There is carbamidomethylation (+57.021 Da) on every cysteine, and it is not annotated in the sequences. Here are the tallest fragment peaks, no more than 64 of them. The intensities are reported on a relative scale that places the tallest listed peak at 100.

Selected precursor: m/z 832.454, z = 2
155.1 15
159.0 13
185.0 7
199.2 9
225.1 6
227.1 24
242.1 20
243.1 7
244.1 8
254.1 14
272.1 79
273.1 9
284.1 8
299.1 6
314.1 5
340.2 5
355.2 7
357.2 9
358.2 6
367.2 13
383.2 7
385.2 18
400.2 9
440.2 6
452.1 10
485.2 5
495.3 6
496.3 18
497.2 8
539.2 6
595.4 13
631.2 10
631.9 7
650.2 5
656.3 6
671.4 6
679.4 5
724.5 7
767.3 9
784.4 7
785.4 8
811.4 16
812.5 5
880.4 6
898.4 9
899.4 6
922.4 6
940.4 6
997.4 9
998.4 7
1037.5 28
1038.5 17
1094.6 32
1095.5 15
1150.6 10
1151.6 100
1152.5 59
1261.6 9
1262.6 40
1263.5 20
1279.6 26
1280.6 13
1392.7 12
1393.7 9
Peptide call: TGILQGGPESEVELVK[+8.0142], very high, 99%
Calculated mass: 1662.8920 Da
Share of listed intensity explained: 68%
From protein: Pyruvate kinase PKLR (PKLR, P30613)
Residues: 164-179
Species: Homo sapiens
Residues the ladder does not order: T1-G2, P8-E9, S10-E11, V12-V15
Annotated peaks: y1 at 155.1; b2 at 159.0; a3 at 244.1; y2 or b3-H2O at 254.1; b3 at 272.1; a4 at 357.2; y3 or b4-H2O at 367.2; b4 at 385.2; a5 at 485.2; b5-H2O at 495.3; y4 or b5-NH3 at 496.3; y5 at 595.4; y12-H2O²⁺ at 631.2; y7 at 811.4; y7 M+1 at 812.5; y9 at 1037.5; y9 M+1 at 1038.5; y10 at 1094.6; y10 M+1 at 1095.5; b12-H2O at 1150.6; y11 at 1151.6; y11 M+1 at 1152.5; y12-H2O at 1261.6; y12-NH3 at 1262.6; y12-NH3 M+1 at 1263.5; y12 or b13-H2O at 1279.6; y13 at 1392.7

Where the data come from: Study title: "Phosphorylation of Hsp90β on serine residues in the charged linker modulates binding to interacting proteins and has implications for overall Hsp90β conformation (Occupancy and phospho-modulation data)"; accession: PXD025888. The sample is from Homo sapiens. Analysis was carried out on Orbitrap Fusion. Fragments were measured at unit resolution, so match them within 0.5 m/z.